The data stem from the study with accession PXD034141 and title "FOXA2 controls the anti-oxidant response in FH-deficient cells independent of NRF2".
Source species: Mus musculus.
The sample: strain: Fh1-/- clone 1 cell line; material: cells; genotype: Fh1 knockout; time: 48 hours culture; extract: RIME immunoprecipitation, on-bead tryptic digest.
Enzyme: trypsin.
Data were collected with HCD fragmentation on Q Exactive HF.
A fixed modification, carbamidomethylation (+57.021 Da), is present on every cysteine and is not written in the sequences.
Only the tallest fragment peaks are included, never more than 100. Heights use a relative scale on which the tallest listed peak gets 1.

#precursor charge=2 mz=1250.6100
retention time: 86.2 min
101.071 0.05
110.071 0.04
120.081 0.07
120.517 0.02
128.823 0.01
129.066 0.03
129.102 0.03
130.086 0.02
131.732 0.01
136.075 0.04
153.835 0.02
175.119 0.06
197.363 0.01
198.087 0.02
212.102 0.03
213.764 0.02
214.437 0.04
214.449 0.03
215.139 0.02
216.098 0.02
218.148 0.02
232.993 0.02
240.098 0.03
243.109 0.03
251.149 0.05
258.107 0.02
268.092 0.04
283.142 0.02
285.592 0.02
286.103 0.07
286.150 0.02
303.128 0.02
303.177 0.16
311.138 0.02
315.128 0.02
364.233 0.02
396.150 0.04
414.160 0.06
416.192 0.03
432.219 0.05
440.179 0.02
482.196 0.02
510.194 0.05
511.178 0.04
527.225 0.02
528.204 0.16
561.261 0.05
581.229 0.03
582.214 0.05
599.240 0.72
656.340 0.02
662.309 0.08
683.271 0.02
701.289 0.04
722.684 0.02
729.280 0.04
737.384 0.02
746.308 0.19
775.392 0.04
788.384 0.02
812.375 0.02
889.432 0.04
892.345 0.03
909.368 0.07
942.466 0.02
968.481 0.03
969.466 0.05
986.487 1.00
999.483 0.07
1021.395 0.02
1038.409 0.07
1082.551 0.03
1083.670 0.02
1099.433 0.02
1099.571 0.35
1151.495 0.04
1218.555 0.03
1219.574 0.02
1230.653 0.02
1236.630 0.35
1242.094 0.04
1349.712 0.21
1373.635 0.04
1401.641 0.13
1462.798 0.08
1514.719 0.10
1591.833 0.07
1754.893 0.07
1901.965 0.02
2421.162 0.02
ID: [Formyl]-EQQNAFYEILHLPNLTEEQR
How sure: 0.90
Monoisotopic mass: 2499.2030 Da
Error: +1.0 ppm
Cleavages seen: 18 of 19
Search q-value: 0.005
Protein: Immunoglobulin G-binding protein A (spa, P38507)
Precursor neutral mass: 2499.205 Da
Order not fixed by the main ion series: E1-Q2
What each peak is: 986.49 [y8], 599.24 [b5], 1236.63 [y10], 1099.57 [y9], 1349.71 [y11], 746.31 [b6], 528.20 [b4], 303.18 [y2], 1401.64 [b11], 1514.72 [b12], 1462.80 [y12], 662.31 [y5], 1038.41 [b8], 286.10 [b2], 1591.83 [y13], 909.37 [b7], 120.08 [imm(F)], 1754.89 [y14], 175.12 [y1], 414.16 [b3], 510.19 [b4-H2O], 561.26 [y4], 432.22 [y3], 101.07 [imm(Q)], 582.21 [b5-NH3], 251.15 [int LH], 969.47 [y8-NH3], 110.07 [imm(H)], 775.39 [y6], 511.18 [b4-NH3], 396.15 [b3-H2O], 1151.50 [b9], 1242.09 [parent-NH3++], 729.28 [b6-NH3], 889.43 [y7], 136.08 [imm(Y)], 268.09 [b2-H2O], 1373.64 [a11], 243.11 [int QN], 581.23 [b5-H2O], 212.10 [int PN], 1082.55 [y9-NH3], 968.48 [y8-H2O], 892.35 [b7-NH3], 283.14 [int FY-CO], 364.23 [int ILH], 440.18 [int FYE], 1021.40 [b8-NH3], 1901.97 [y15], 258.11 [a2], 286.15 [y2-NH3], 215.14 [int LT], 311.14 [int FY]